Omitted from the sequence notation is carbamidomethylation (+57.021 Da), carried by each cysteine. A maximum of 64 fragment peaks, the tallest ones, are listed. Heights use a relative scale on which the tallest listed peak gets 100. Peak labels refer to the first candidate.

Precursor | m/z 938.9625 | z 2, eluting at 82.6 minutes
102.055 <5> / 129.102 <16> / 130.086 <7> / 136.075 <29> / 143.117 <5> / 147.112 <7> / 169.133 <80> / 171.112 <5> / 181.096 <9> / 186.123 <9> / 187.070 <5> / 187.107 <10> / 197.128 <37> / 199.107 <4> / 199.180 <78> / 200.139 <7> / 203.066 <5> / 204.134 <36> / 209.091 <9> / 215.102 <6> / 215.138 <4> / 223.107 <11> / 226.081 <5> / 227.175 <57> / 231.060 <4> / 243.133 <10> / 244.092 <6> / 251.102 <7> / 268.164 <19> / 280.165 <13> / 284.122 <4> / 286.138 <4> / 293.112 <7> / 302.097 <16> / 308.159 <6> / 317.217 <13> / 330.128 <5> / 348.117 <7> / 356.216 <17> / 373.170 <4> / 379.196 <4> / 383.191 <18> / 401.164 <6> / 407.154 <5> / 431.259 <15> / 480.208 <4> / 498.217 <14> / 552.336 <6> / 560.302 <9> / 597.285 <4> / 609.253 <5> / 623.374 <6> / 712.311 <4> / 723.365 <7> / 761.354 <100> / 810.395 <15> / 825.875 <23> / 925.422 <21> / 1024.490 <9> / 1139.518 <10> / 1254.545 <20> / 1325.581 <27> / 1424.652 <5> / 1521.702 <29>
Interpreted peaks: 147.11 y1 +K, 204.13 y2 +G, 317.22 y3 +I, 431.26 y4 +N, 560.30 y5 +E, 723.37 y6 +Y, 810.40 y7 +S, 925.42 y8 +D, 1024.49 y9 +V, 1139.52 y10 +D, 1254.55 y11 +D, 1325.58 y12 +A, 1424.65 y13 +V, 1521.70 y14 +P, 761.35 y14++, 825.88 y15++ +E, 227.18 b2 +IL, 356.22 b3 +E, 552.34 b5 +PV, 623.37 b6 +A, 129.10 y1-H2O, 130.09 y1-NH3, 186.12 y2-H2O, 187.11 y2-NH3, 199.18 a2, 143.12 internal VA-CO, 169.13 internal PV-CO, 171.11 internal VA, 187.07 internal AD, 197.13 internal PV, 203.07 internal DS, 215.10 internal DV, 215.14 internal LE-CO, 223.11 internal SY-CO, 226.08 internal EN-H2O, 231.06 internal DD, 243.13 internal LE, 244.09 internal EN, 251.10 internal SY, 268.16 internal PVA, 286.14 internal VAD, 293.11 internal YE, 302.10 internal ADD, 330.13 internal DDV, 383.19 internal PVAD, 401.16 internal VADD, 407.15 internal YEN, 498.22 internal PVADD, 597.29 internal PVADDV, 102.06 Imm-E, 136.08 Imm-Y
Peptide: ILEPVADDVDSYENIGK (secure)
PTMs: none
Formula: C82H129N19O31
Precursor error: +0.1 ppm
Bond coverage: 15 of 16
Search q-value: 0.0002
Species: Brugia malayi
Precursor neutral mass: 1875.910 Da
Residues whose order the peaks leave open: none

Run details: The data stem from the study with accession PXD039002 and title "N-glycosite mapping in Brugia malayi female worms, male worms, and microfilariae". Species sampled: Brugia malayi. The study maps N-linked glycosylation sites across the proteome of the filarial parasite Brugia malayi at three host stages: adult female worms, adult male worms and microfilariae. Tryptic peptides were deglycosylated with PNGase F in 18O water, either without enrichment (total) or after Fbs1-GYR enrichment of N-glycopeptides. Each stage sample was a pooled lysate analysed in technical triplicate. Sample conditions: material: microfilariae; time: microfilariae; treatment: PNGase F deglycosylation in 18O water; extract: total tryptic peptides (no enrichment). Proteolysis was carried out with trypsin. The mass spectrometer used was Q Exactive, with HCD as the fragmentation method.